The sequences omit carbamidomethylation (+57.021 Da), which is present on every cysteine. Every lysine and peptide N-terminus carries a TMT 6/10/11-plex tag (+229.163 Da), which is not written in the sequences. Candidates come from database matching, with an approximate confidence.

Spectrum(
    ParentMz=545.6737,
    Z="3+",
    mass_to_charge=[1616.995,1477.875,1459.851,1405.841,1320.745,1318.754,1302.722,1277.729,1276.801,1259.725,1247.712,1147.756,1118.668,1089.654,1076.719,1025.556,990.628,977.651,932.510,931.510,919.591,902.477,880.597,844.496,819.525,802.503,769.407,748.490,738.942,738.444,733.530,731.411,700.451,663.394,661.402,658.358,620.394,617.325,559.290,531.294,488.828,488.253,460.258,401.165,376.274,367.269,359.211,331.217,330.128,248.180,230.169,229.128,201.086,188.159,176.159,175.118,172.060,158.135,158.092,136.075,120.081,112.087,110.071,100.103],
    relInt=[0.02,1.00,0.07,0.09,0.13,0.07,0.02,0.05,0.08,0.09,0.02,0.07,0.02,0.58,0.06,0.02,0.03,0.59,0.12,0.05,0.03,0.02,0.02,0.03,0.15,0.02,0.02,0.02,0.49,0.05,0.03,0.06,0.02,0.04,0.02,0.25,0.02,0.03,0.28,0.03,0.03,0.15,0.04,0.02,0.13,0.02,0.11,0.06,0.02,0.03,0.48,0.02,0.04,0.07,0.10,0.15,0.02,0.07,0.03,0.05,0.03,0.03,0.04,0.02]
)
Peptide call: EEAVPFKK, 99%
Error: -1.2 ppm
Share of listed intensity explained: 39%
Bond coverage: 7 of 7
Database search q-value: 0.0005
Protein: Tropomodulin (NEMVEDRAFT_v1g102755, A7S397)
Annotation:
y1 376.274
y2 733.530
y2^2+ 367.269
y3 880.597
y4 977.651
y5 1076.719
y6 1147.756
y7 1276.801
b1 359.211
b2 488.253
b3 559.290
b4 658.358
b6 902.477
b7 1259.725
a1 331.217
a2 460.258
a3 531.294
imm. F 120.081
whole tag 230.169

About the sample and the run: The sample was taken from Nematostella vectensis. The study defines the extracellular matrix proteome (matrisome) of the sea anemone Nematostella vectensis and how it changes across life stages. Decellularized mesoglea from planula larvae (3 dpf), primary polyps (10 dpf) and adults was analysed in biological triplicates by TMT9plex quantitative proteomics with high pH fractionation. Conditions of this sample: material: decellularized mesoglea (extracellular matrix). Digestion: trypsin. The experiment used Q Exactive as its mass spectrometer.